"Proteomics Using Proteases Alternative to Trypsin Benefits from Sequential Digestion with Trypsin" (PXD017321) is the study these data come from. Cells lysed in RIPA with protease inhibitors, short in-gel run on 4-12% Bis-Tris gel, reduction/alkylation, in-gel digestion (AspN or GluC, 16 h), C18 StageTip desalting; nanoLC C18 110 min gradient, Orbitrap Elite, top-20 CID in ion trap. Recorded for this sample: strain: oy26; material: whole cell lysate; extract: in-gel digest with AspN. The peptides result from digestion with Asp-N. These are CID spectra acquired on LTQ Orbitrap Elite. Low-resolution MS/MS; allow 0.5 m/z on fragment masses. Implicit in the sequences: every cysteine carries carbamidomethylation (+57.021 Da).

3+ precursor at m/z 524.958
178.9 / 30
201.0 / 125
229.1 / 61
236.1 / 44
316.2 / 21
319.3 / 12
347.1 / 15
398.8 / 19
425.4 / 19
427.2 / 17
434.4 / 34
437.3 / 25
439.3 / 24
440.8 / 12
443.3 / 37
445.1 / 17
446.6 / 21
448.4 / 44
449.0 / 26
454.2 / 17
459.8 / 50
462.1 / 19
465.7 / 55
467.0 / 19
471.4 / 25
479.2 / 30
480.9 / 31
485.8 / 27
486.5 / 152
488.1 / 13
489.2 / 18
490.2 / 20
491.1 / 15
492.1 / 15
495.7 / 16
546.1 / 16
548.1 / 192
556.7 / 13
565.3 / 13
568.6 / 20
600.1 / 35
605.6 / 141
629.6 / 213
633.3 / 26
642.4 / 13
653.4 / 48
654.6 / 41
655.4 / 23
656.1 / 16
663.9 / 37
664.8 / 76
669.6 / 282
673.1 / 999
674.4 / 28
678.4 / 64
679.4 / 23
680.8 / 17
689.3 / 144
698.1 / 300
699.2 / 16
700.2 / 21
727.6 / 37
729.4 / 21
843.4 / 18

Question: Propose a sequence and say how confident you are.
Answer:
- DISPNRLVLKTDTT | 0.99

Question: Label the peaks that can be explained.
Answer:
- 201.0: a_2
- 229.1: b_2
- 316.2: b_3
- 437.3: y_4
- 448.4: b_8++
- 548.1: y_5-NH3
- 629.6: y_11++
- 673.1: y_12++
- 678.4: y_6
- 679.4: y_6 M+1
- 727.6: b_13++
- 729.4: y_13++

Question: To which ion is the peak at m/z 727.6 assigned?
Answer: Peak at m/z 727.6, assigned b_13++: the first 13 residues (DISPNRLVLKTDT), charge 2+.

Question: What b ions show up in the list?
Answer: b2, b3, b8 and b13.

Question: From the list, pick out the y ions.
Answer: y4, y6, y11, y12 and y13.